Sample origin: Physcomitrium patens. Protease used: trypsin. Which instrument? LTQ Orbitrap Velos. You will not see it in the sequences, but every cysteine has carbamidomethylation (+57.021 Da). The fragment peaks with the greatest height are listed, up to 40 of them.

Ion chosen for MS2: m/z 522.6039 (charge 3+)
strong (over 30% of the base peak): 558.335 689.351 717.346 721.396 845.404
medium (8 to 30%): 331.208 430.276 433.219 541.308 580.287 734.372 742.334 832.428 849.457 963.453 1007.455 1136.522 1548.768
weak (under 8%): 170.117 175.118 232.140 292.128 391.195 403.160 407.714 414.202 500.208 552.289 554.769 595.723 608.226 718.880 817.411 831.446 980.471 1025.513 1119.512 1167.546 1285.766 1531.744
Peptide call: (+42.01)-SFRFHQYQVVGR
Chance of being right: 0.99
Elemental formula: C72H104N22O18 | Calculated monoisotopic mass: 1564.7899 Da | Error: -0.0 ppm | Bonds covered: 10 of 11 | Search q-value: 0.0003 | Precursor neutral mass: 1564.790 Da | Residues whose order the peaks leave open: F2-R3
Fragment assignments:
  175.12 y1 +R
  232.14 y2 +G
  331.21 y3 +V
  430.28 y4 +V
  558.34 y5 +Q
  721.40 y6 +Y
  849.46 y7 +Q
  718.88 y11^2
  433.22 b3 +(+42.01)-SFR
  580.29 b4 +F
  717.35 b5 +H
  845.40 b6 +Q
  1136.52 b8 +YQ
  541.31 y5-NH3
  832.43 y7-NH3
  414.20 b6-H2O^2
  552.29 a4
  689.35 a5
  817.41 a6
  292.13 QY internal
  391.20 YQV internal